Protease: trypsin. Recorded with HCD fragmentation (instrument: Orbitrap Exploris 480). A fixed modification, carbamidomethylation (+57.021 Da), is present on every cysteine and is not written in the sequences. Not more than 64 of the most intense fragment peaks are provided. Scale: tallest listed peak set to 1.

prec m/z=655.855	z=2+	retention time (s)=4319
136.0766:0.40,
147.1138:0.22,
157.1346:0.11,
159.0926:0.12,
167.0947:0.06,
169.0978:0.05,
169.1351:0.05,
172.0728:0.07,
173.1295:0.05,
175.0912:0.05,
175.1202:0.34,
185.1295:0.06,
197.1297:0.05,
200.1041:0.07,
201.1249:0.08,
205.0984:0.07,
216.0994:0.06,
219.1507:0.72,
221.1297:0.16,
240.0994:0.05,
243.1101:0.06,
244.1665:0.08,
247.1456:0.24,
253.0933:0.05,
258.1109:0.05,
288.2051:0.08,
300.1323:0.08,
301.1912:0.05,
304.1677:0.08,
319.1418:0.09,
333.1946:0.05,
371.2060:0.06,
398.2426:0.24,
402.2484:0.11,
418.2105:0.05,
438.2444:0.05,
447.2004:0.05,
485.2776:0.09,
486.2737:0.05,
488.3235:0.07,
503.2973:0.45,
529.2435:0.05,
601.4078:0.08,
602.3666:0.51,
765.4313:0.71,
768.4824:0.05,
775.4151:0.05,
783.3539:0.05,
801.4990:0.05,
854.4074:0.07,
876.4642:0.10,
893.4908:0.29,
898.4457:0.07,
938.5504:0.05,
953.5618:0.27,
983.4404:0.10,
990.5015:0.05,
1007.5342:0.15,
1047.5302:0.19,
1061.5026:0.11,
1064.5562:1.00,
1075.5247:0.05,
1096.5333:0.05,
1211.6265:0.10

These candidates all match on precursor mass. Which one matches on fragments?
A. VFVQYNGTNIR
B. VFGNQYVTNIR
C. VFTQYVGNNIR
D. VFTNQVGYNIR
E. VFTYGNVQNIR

Candidate B: VFGNQYVTNIR. Count of matched b and y ions: 7 for A, 13 for B, 6 for C, 6 for D and 6 for E.

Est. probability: 90%
Peak assignments:
- 136.0766: imm(Y)
- 172.0728: internal GN
- 173.1295: internal VT-CO
- 175.1202: y1
- 201.1249: internal VT
- 205.0984: internal FG
- 216.0994: internal TN
- 219.1507: a2
- 243.1101: internal NQ
- 247.1456: b2
- 288.2051: y2
- 300.1323: internal GNQ
- 304.1677: b3
- 319.1418: internal FGN
- 402.2484: y3
- 418.2105: b4
- 438.2444: y7-H2O++
- 447.2004: internal FGNQ
- 486.2737: y4-NH3
- 503.2973: y4
- 529.2435: b5-NH3
- 602.3666: y5
- 765.4313: y6
- 876.4642: y7-NH3
- 893.4908: y7
- 990.5015: y8-NH3
- 1007.5342: y8
- 1047.5302: y9-NH3
- 1064.5562: y9
- 1211.6265: y10